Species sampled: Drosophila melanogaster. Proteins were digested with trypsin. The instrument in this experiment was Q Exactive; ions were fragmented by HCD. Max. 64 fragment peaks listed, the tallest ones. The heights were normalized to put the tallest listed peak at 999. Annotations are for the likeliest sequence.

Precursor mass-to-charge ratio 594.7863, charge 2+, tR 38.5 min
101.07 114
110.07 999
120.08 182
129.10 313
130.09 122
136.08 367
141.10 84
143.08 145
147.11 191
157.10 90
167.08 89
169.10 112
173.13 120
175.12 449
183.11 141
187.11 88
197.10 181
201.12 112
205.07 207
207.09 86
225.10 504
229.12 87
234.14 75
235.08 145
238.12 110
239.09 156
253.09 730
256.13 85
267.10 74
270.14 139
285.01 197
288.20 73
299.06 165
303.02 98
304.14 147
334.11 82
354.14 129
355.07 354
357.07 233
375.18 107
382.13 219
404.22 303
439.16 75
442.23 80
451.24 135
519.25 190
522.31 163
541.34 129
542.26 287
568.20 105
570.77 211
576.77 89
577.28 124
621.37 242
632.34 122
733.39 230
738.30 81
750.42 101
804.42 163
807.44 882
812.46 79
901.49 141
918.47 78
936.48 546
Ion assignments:
- 175.12: y1
- 288.20: y2
- 522.31: y4
- 621.37: y5
- 750.42: y6
- 807.44: y7
- 404.22: y7(2+)
- 936.48: y8
- 253.09: b2
- 382.13: b3
- 439.16: b4
- 568.20: b5
- 738.30: b7
- 733.39: y6-NH3
- 918.47: y8-H2O
- 235.08: b2-H2O
- 225.10: a2
- 354.14: a3
- 201.12: int(EV-CO)
- 229.12: int(EV)
- 110.07: H immonium
- 136.08: Y immonium
Top hit: [Formyl]-SHEGEVAYIR
Certainty: 80%
Runners-up: S[Formyl]HEGEVAYIR, probability 10%
Positional isomers that this scan does not fully resolve.
Precursor neutral mass: 1187.558 Da